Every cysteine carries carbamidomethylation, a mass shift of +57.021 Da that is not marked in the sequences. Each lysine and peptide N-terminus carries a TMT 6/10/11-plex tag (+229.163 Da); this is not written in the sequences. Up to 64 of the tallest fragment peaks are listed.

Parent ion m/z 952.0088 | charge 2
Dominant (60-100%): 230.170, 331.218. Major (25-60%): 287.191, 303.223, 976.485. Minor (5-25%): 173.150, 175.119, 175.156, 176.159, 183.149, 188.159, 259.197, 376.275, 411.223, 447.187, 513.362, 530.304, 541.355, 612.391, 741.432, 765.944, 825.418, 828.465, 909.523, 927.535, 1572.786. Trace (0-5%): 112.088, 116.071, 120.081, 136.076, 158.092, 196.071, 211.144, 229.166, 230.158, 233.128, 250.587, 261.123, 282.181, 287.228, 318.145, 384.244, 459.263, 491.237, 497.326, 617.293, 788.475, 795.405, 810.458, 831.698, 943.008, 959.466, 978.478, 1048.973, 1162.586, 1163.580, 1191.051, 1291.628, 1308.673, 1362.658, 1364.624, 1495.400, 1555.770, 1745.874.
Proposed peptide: TPLAESVPYGEAVANR, very strong
Theoretical neutral mass: 1902.0050 Da; Precursor mass error: -1.0 ppm; Intensity explained: 72%; Bond coverage: 9 of 15; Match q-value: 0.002; Organism: Mus musculus
Fragment annotation:
112.088,R-NH3 immonium
136.076,Y immonium
158.092,y1-NH3
175.119,y1
183.149,internal PL-CO
211.144,internal PL
230.170,intact tag
233.128,internal PY-CO
261.123,internal PY
282.181,internal PLA
303.223,a1
318.145,internal PYG
331.218,b1
411.223,internal PLAE
447.187,internal PYGE
459.263,y4
513.362,a3
530.304,y5
541.355,b3
612.391,b4
617.293,internal PYGEAV
741.432,b5
810.458,b6-H2O
828.465,b6
909.523,b7-H2O
927.535,b7
943.008,prec-H2O^2
959.466,y9-NH3
976.485,y9
1162.586,y11
1163.580,y11 isotope
1291.628,y12
1362.658,y13
1555.770,y15-NH3
1572.786,y15

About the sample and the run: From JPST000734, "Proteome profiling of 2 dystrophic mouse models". Biological source: Mus musculus. Sample conditions: strain: C57BL/6 background; material: tibialis anterior muscle; health: mixed: healthy and Duchenne muscular dystrophy models; multiplexed genotypes: wild type, mdx, mdx52 (3 mice each); fraction: IEF fraction 50. Proteins were subjected to digestion with trypsin. Instrument: Q Exactive; fragmentation: HCD.